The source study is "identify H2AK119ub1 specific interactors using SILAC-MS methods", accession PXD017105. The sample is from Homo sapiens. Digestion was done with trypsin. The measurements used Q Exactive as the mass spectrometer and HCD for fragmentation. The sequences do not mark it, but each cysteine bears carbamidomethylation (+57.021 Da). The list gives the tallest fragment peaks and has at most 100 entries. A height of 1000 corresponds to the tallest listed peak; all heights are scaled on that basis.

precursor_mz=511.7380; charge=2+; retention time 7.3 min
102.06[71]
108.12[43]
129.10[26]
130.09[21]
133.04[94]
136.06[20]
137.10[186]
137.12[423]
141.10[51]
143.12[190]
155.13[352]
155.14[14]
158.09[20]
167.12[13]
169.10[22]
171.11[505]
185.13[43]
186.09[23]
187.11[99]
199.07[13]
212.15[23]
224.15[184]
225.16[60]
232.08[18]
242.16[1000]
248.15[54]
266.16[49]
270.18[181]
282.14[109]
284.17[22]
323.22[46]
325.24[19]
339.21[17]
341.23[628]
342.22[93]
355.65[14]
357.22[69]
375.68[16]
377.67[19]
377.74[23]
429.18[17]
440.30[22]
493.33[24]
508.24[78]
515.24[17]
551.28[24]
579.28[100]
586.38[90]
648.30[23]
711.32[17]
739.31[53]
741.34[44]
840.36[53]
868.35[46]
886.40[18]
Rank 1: R(+10)DPEACEK(+8)
How sure: 0.99
Other possibilities: none
Calculated monoisotopic mass: 1021.4618 Da | Precursor error: -0.3 ppm | From protein: Transducin beta-like protein 3 (TBL3, Q12788) | Protein's organism: Homo sapiens | Order taken from the database: R1-D2, P3-E4
Interpreted peaks: 102.06: imm E, 133.04: imm C(cam), 137.12: y1-H2O, 155.13: y1, 266.16: y2-H2O, 282.14: b2, 284.17: y2, 508.24: b4, 515.24: y4, 551.28: a5, 579.28: b5, 711.32: a6, 739.31: b6, 741.34: y6, 840.36: a7, 868.35: b7